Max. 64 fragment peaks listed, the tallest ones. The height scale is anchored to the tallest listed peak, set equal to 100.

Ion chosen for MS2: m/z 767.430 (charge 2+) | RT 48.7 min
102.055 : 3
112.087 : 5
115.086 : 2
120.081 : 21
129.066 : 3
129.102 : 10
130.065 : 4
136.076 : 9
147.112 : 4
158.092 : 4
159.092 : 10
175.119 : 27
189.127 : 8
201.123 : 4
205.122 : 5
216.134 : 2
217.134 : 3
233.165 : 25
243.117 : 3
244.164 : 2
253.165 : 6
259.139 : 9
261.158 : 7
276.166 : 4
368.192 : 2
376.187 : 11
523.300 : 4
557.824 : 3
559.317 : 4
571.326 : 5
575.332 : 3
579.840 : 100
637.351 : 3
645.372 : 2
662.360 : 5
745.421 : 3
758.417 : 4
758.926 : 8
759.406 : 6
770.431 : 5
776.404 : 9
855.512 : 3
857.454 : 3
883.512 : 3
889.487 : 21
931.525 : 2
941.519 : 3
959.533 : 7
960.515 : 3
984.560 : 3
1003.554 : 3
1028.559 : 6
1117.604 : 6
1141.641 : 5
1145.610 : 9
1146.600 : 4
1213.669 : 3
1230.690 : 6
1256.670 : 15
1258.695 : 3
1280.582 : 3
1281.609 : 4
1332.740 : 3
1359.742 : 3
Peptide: FIDLRLNSWITR (0.99)
Modifications: none
Calculated mass: 1532.8463 Da
Explained intensity: 69%
Ions assigned:
175.119,y1
276.166,y2
575.332,y4
662.360,y5
776.404,y6
889.487,y7
523.300,y8^2
579.840,y9^2
637.351,y10^2
261.158,b2
376.187,b3
645.372,b5
959.533,b8
1145.610,b9
1258.695,b10
1359.742,b11
158.092,y1-NH3
259.139,y2-NH3
1028.559,y8-NH3
1141.641,y9-NH3
571.326,y9-NH3^2
1256.670,y10-NH3
941.519,b8-H2O
233.165,a2
758.417,precursor-H2O^2
112.087,immonium R-NH3
120.081,immonium F
159.092,immonium W

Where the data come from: Conditions of this sample: run type: standard. Ion dissociation was performed by HCD. Sample: chemically synthesised peptides.